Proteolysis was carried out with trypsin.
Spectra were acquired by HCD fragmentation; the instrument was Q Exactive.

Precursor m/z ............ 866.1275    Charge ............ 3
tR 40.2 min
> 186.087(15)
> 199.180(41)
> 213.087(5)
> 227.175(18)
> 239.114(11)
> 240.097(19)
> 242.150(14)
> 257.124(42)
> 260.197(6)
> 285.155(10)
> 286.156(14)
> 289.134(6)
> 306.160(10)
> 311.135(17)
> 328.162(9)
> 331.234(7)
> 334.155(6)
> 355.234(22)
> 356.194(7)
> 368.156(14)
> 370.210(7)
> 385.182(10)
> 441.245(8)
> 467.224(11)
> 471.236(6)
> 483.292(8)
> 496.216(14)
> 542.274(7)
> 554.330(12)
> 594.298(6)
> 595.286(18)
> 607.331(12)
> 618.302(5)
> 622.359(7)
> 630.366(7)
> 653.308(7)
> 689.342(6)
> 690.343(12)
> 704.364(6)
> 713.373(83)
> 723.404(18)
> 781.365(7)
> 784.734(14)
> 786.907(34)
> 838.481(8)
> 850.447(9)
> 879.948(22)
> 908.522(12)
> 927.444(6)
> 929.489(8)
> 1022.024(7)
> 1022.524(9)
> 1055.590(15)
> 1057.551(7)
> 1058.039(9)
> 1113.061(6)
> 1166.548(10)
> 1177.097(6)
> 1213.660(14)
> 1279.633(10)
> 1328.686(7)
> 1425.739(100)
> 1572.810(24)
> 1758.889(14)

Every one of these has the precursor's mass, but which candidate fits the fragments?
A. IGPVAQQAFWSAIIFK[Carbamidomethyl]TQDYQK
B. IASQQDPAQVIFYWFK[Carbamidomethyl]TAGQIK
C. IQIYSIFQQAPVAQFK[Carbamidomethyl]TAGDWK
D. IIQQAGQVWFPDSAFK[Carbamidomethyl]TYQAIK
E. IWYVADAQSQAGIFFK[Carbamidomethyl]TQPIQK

D = IIQQAGQVWFPDSAFK[Carbamidomethyl]TYQAIK. In terms of matched b and y ions, the counts are 0 for A, 1 for B, 2 for C, 22 for D and 0 for E.

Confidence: probable
Fragment annotation: 260.197 (y2 +IK), 331.234 (y3 +A), 622.359 (y5 +YQ), 723.404 (y6 +T), 908.522 (y7 +K[Carbamidomethyl]), 1055.590 (y8 +F), 1213.660 (y10 +SA), 607.331 (y10++), 1328.686 (y11 +D), 1425.739 (y12 +P), 713.373 (y12++), 1572.810 (y13 +F), 786.907 (y13++), 1758.889 (y14 +W), 879.948 (y14++), 929.489 (y15++ +V), 1022.024 (y17++ +GQ), 227.175 (b2 +II), 355.234 (b3 +Q), 483.292 (b4 +Q), 554.330 (b5 +A), 838.481 (b8 +GQV), 704.364 (y12-H2O++), 1113.061 (y19-NH3++), 199.180 (a2), 186.087 (int(GQ)), 213.087 (int(PD)), 242.150 (int(IQ)), 257.124 (int(QQ)), 285.155 (int(GQV)), 286.156 (int(VW)), 306.160 (int(WF-CO)), 328.162 (int(QQA)), 334.155 (int(WF)), 356.194 (int(AGQV)), 370.210 (int(IQQ)), 385.182 (int(QQAG)), 441.245 (int(IQQA)), 471.236 (int(GQVW)), 1022.524 (y17++ M+1)